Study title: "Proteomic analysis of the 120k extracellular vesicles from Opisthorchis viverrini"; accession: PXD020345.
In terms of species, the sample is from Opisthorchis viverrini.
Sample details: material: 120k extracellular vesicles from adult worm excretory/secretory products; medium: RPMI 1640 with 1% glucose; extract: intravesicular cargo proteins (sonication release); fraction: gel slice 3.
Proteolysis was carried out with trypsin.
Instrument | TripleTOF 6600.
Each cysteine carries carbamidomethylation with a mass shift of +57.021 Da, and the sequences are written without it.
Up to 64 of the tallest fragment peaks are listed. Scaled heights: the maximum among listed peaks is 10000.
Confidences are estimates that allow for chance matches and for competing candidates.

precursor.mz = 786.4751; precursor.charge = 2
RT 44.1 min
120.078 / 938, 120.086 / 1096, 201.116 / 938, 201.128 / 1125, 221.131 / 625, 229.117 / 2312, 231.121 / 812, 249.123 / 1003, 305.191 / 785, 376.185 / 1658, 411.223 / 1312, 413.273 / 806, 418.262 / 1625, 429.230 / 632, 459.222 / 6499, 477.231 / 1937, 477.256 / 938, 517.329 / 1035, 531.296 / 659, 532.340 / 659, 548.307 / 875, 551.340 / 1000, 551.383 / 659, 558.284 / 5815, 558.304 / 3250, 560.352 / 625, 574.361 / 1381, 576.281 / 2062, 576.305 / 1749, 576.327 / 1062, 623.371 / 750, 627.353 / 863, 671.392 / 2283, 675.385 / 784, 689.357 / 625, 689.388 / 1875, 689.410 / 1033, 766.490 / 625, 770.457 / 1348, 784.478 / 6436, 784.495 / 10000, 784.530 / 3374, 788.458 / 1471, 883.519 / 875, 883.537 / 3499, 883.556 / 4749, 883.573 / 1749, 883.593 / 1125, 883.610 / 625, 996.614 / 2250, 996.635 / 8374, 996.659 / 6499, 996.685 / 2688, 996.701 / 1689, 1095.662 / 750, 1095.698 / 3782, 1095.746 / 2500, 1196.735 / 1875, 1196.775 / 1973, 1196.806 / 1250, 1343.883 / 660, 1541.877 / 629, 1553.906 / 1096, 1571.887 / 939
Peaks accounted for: y3 305.191, y4 418.262, y5 517.329, y6 574.361, y8 784.495, y9 883.556, y10 996.635, y11 1095.698, y12 1196.775, y13 1343.883, b2 229.117, b3 376.185, b4 477.231, b5 576.305, b6 689.388, b7 788.458, y8-H2O 766.490, b4-H2O 459.222, b5-H2O 558.284, b6-H2O 671.392, b7-H2O 770.457, a2 201.128, a5 548.307, FT-CO internal 221.131, FT internal 249.123, TVLV internal 413.273
Potential peptides:
1. DLFTVLVPLGVLASK 99%
Modifications: none
Explained intensity: 52%
Cleavages seen: 10 of 14
Neutral mass: 1570.936 Da
Order not fixed by the main ion series: D1-L2, P8-L9, A13-K15